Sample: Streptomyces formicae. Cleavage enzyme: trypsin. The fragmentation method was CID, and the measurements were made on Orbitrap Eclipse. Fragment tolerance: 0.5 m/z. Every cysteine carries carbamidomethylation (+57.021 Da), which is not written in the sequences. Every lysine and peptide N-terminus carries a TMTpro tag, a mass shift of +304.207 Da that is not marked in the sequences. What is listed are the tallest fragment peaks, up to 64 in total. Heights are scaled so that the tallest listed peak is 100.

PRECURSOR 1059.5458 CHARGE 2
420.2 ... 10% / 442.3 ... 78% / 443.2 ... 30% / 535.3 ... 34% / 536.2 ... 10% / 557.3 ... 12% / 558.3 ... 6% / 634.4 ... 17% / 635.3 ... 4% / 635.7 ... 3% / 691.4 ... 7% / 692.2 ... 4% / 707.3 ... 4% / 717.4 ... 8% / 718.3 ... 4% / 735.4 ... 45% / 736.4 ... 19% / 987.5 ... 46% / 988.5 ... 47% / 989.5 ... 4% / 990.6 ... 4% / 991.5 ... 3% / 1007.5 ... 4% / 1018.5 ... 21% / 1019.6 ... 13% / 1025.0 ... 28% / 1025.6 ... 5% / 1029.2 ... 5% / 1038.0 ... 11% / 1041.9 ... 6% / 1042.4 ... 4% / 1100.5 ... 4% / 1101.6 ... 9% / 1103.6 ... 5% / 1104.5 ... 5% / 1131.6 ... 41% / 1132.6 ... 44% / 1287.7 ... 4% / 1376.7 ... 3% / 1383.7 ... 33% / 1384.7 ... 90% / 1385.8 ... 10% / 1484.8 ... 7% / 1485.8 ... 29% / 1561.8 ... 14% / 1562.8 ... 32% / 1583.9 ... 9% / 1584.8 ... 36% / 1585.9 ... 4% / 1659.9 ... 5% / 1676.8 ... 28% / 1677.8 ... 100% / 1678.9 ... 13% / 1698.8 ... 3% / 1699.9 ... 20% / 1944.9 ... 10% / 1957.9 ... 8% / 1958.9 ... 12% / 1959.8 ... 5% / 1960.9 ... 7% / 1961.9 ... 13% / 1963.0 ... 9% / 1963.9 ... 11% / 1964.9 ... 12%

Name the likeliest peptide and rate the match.
1. DDVTPWLPFADDPAVR, probability 99%

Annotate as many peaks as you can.
442.3 = y4+, 557.3 = y5+ +D, 987.5 = y9+, 1100.5 = y10+ +L, 1383.7 = y12+ +PW, 1484.8 = y13+ +T, 1583.9 = y14+ +V, 1698.8 = y15+ +D, 420.2 = b1+ +D, 535.3 = b2+ +D, 634.4 = b3+ +V, 735.4 = b4+ +T, 1018.5 = b6+ +PW, 1131.6 = b7+ +L, 1561.8 = b11+, 1676.8 = b12+ +D, 717.4 = b4-H2O+, 707.3 = a4+, 990.6 = a6+, 1103.6 = a7+, 443.2 = y4+ 13C, 536.2 = b2+ 13C, 635.3 = b3+ 13C, 736.4 = b4+ 13C, 1019.6 = b6+ 13C